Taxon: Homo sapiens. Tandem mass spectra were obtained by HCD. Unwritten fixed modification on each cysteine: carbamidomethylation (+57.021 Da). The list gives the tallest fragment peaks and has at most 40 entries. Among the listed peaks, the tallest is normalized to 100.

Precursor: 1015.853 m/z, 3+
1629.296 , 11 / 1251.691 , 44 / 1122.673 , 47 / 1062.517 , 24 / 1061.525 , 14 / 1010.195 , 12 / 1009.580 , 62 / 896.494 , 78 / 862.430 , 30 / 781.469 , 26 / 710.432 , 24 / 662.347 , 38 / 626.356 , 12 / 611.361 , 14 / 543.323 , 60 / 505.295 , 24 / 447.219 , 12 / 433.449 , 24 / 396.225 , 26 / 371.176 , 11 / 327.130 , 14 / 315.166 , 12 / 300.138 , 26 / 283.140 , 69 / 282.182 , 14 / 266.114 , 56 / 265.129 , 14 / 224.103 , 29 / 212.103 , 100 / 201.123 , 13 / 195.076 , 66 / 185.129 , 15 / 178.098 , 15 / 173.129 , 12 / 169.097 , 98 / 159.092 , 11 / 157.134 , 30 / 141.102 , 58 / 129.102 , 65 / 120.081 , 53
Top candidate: RVLNQVADLLEQSLEEFAQAESKDQGK
ID confidence: fairly confident
Taxon: Homo sapiens; Observed mass: 3044.537 Da
Fragment ions:
1629.296 , 11 unassigned / 1251.691 , 44 b_11 / 1122.673 , 47 b_10 / 1062.517 , 24 unassigned / 1061.525 , 14 y_10 / 1010.195 , 12 unassigned / 1009.580 , 62 b_9 / 896.494 , 78 b_8 / 862.430 , 30 y_8 / 781.469 , 26 b_7 / 710.432 , 24 b_6 / 662.347 , 38 y_6 / 626.356 , 12 b_11(2+) / 611.361 , 14 b_5 / 543.323 , 60 unassigned / 505.295 , 24 b_9(2+) / 447.219 , 12 y_4 / 433.449 , 24 unassigned / 396.225 , 26 unassigned / 371.176 , 11 unassigned / 327.130 , 14 unassigned / 315.166 , 12 y_3-17 / 300.138 , 26 unassigned / 283.140 , 69 unassigned / 282.182 , 14 unassigned / 266.114 , 56 unassigned / 265.129 , 14 unassigned / 224.103 , 29 unassigned / 212.103 , 100 unassigned / 201.123 , 13 unassigned / 195.076 , 66 unassigned / 185.129 , 15 unassigned / 178.098 , 15 unassigned / 173.129 , 12 unassigned / 169.097 , 98 unassigned / 159.092 , 11 unassigned / 157.134 , 30 unassigned / 141.102 , 58 unassigned / 129.102 , 65 y_1-18 / 120.081 , 53 b_2-17(2+)